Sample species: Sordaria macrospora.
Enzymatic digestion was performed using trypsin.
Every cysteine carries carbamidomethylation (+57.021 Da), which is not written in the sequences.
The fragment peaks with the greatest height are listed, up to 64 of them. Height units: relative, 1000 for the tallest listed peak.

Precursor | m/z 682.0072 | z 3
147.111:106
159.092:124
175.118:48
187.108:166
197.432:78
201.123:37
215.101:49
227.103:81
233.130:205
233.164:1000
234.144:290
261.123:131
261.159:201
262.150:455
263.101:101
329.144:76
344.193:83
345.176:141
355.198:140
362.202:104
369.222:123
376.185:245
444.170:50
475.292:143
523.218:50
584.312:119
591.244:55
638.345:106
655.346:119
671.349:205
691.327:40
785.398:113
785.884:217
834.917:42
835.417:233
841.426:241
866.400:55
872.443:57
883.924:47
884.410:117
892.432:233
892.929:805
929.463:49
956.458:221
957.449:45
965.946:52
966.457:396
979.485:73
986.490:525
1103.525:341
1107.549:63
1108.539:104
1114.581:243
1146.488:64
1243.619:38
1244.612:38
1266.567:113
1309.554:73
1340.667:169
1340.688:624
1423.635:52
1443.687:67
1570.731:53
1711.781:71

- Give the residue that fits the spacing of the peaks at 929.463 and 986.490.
  The observed gap, 57.027, agrees with the residue mass of glycine (G), 57.021.

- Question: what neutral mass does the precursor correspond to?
  (m/z − 1.00728) × 3 = 2043.000 Da.

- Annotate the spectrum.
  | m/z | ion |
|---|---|
| 147.111 | y1 +K |
| 234.144 | y2 +S |
| 362.202 | y3 +Q |
| 475.292 | y4 +L |
| 638.345 | y5 +Y |
| 872.443 | y7 +SF |
| 929.463 | y8 +G |
| 986.490 | y9 +G |
| 1114.581 | y10 +K |
| 1243.619 | y11 +E |
| 1340.688 | y12 +P |
| 834.917 | y15++ +VND |
| 892.432 | y16++ +D |
| 965.946 | y17++ +F |
| 261.159 | b2 +LF |
| 376.185 | b3 +D |
| 344.193 | y3-H2O |
| 345.176 | y3-NH3 |
| 883.924 | y16-NH3++ |
| 957.449 | y17-NH3++ |
| 233.164 | a2 |
| 187.108 | internal-DV-CO |
| 215.101 | internal-DV |
| 227.103 | internal-PE |
| 263.101 | internal-FD |
| 329.144 | internal-DVN |
| 355.198 | internal-PEK |
| 444.170 | internal-DVND |
| 1244.612 | y11 iso1 |

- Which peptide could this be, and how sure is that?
  LFDVNDPEKGGSFYLQSK
Match confidence: firm, 99%

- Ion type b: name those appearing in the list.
  b2 and b3.